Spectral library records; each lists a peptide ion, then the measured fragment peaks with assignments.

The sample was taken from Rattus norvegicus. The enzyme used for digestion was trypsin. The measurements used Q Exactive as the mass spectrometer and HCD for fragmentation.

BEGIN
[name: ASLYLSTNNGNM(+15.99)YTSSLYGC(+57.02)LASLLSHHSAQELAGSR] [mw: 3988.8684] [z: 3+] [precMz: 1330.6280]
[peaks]
	175.119 = 230 y1+
	254.150 = 999 b3-H2O+
	272.160 = 648 b3+
	277.155 = 245 internal LY
	319.172 = 269 y3+
	364.187 = 246 internal SLY
	390.203 = 279 y4+
	407.229 = 514 a4+
	435.224 = 646 b4+
	503.291 = 337 y5+
	520.311 = 300 a5+
	548.309 = 280 b5+
	760.420 = 253
	796.910 = 336 y15++
	831.439 = 241 y8+
	832.432 = 418 y16++
	918.466 = 551 y9+
	997.497 = 705 y19++
	1055.522 = 723 y10+
	1079.027 = 589 y20++
	1135.569 = 248 y21++
	1179.097 = 332 y22++
	1192.583 = 317 y11+
	1222.606 = 610 y23++
	1273.131 = 532 y24++
	1279.617 = 537 y12+
	1298.627 = 311
	1354.651 = 543 y25++
	1392.698 = 278 y13+
	1481.698 = 256
	1499.745 = 354
	1500.748 = 670
	1513.700 = 451 y28++
	1570.720 = 420 y29++
	1592.814 = 221 y15+
	1627.740 = 378 y30++
	1678.258 = 272 y31++
	1689.771 = 309
	1713.265 = 323 y32-NH3++
	1721.771 = 733 y32++
END
Confidence: very strong

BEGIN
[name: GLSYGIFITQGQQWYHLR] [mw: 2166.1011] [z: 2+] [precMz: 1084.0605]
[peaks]
	143.118 = 112 a2+
	147.113 = 139
	175.119 = 330 y1+
	201.123 = 150 internal LS
	212.103 = 145
	223.108 = 114
	233.165 = 105
	258.145 = 128 b3+
	283.140 = 113
	288.204 = 255 y2+
	300.785 = 187
	300.824 = 153
	425.261 = 147 y3+
	444.245 = 157
	450.240 = 134
	460.218 = 163 b5-H2O+
	478.228 = 105 b5+
	543.282 = 119
	563.310 = 138
	573.296 = 101 b6-H2O+
	588.325 = 235 y4+
	607.284 = 145
	625.305 = 98
	720.368 = 120 b7-H2O+
	726.422 = 154
	753.424 = 151
	754.421 = 219
	774.397 = 146 y5+
	902.459 = 116 y6+
	1019.480 = 129
	1020.494 = 132
	1066.480 = 162
	1087.539 = 474 y8+
	1215.600 = 305 y9+
	1224.712 = 175
	1316.653 = 999 y10+
	1318.630 = 170
	1429.722 = 552 y11+
	1576.792 = 661 y12+
	1747.898 = 132
END
Confidence: very strong

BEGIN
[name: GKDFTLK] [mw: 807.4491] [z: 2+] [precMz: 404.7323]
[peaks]
	141.102 = 117
	145.097 = 142
	147.113 = 999 y1+
	157.133 = 250
	158.092 = 141
	159.077 = 128
	169.097 = 120 b2-NH3+
	169.134 = 201
	173.092 = 108
	174.055 = 120
	175.119 = 802
	181.108 = 114
	185.129 = 106
	186.124 = 194 b2+
	187.144 = 125
	197.128 = 173
	230.128 = 125
	231.113 = 117
	232.140 = 308
	234.145 = 132
	237.134 = 110
	244.166 = 120
	253.093 = 373
	260.198 = 172 y2+
	261.091 = 103
	263.103 = 109
	288.203 = 329
	301.150 = 107 b3+
	313.685 = 131
	346.140 = 164 internal DFT-H2O
	364.147 = 196 internal DFT
	508.312 = 126 y4+
	529.312 = 182
	555.264 = 471
	593.303 = 110
	623.338 = 673 y5+
	626.362 = 203
	632.299 = 157
	670.289 = 233
	696.296 = 136
END
Confidence: strong